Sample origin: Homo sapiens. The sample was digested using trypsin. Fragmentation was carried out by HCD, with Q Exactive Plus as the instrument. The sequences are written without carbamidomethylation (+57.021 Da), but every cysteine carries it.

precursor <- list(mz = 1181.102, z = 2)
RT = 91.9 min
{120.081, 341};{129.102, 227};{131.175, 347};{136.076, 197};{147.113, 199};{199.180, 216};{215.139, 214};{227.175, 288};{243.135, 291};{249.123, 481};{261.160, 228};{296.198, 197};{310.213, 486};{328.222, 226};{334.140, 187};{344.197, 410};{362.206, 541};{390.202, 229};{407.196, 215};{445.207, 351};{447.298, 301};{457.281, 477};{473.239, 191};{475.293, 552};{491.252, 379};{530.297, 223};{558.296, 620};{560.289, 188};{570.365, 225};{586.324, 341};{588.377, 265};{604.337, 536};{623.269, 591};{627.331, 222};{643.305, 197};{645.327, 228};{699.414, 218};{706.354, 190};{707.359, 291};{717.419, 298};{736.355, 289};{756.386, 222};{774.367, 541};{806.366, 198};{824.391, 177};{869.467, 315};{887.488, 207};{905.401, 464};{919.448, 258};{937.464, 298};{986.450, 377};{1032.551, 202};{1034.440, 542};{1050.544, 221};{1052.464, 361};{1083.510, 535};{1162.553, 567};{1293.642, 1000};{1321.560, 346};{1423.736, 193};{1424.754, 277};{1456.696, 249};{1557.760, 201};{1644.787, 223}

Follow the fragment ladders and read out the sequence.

Neutral precursor mass: 2360.189 Da, from m/z 1181.102 at charge 2+.

y series, reading in from the C-terminus, initial value water plus a proton (19.018):
y1 147.113: +128.095 = K
y3 407.196: +260.083 = a gap, perhaps E + M
y5 623.269: +216.073 = a gap, perhaps D + T, or E + S
y6 736.355: +113.086 = L/I
y8 986.450: +250.095 = a gap, perhaps S + Y
y9 1083.510: +97.060 = P
y11 1293.642: +210.132 = a gap, perhaps L/I + P
y12 1456.696: +163.054 = Y
y13 1557.760: +101.064 = T
y14 1644.787: +87.027 = S
End of the y ladder to MH+: 716.41 = a stretch of undetermined residues

b ladder (N-terminus first), start = proton (1.007):
b2 227.175: +226.168 = perhaps L/I + L/I
b3 328.222: +101.047 = T
b4 475.293: +147.071 = F
b5 588.377: +113.084 = L/I
b6 717.419: +129.042 = E

Together the steps give [226.168 Da]TFLESTY[210.132 Da]P[250.095 Da]L[216.073 Da][260.083 Da]K, with each open stretch written as its mass. L is written for L/I.

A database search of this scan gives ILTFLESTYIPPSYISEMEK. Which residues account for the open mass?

226.168 = IL (calculated 226.168)
210.132 = IP (calculated 210.137)
250.095 = SY (calculated 250.095)
216.073 = SE (calculated 216.075)
260.083 = ME (calculated 260.083)
The whole peptide comes to 2360.186 Da, against 2360.189 measured.

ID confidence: almost certain, 98%
Ions assigned:
147.113 y(1)
407.196 y(3)
623.269 y(5)
736.355 y(6)
986.450 y(8)
1083.510 y(9)
1293.642 y(11)
1456.696 y(12)
1557.760 y(13)
1644.787 y(14)
227.175 b(2)
328.222 b(3)
475.293 b(4)
588.377 b(5)
717.419 b(6)
129.102 y(1)-18
1162.553 y(10)-18
310.213 b(3)-18
457.281 b(4)-18
570.365 b(5)-18
699.414 b(6)-18
887.488 b(8)-18
1050.544 b(9)-18
199.180 a(2)
447.298 a(4)
215.139 int LT
243.135 int LE
249.123 int TF
261.160 int FL
344.197 int LTF-18
362.206 int LTF
390.202 int FLE
445.207 int PPSY
491.252 int TFLE
558.296 int PPSYI
645.327 int PPSYIS
120.081 imm. F
136.076 imm. Y